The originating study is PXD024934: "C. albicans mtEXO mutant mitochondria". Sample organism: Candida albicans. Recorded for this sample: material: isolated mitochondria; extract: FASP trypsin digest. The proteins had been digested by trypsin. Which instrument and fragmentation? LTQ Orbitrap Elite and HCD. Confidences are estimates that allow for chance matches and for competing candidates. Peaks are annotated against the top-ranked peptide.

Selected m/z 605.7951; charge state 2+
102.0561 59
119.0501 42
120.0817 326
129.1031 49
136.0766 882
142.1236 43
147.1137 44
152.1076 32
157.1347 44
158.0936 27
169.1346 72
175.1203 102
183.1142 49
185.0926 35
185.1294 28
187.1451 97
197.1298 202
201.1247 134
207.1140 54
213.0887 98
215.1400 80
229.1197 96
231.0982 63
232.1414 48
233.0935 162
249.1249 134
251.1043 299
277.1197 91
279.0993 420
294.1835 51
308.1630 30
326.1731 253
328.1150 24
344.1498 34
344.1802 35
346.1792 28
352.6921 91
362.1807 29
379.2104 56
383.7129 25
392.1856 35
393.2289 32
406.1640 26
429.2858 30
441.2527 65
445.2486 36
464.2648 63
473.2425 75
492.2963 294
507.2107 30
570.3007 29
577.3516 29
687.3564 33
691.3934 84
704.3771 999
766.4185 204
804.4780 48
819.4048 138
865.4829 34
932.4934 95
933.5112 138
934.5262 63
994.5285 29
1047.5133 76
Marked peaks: y1 +R = 175.1203, y2 +G = 232.1414, y3 +F = 379.2104, y4 +L = 492.2963, y6 +PD = 704.3771, y6++ = 352.6921, y7 +D = 819.4048, y8 +L = 932.4934, y9 +D = 1047.5133, b2 +YD = 279.0993, b3 +L = 392.1856, b4 +D = 507.2107, y1-NH3 = 158.0936, y3-NH3 = 362.1807, y6-NH3 = 687.3564, y6-NH3++ = 344.1802, a2 = 251.1043, int(DP-CO) = 185.0926, int(DL-CO) = 201.1247, int(DP) = 213.0887, int(DL) = 229.1197, int(LDP) = 326.1731, int(DPD) = 328.1150, int(DLD) = 344.1498, int(PDLF) = 473.2425, F immonium = 120.0817, Y immonium = 136.0766
Candidate sequences:
1. YDLDPDLFGR (confidence 99%)
Modifications: none; Chemical formula: C55H79N13O18; Calculated monoisotopic mass: 1209.5666 Da; Explained intensity: 67%; From protein: Hgt19p (HGT19, Q5A7L9); Neutral mass: 1209.576 Da
Likely also present: LTEVPVEFFK (2+), giving y1 = 147.1137, b2 = 215.1400, y2 = 294.1835, y3 = 441.2527, y6 = 766.4185, y7 = 865.4829, y8 = 994.5285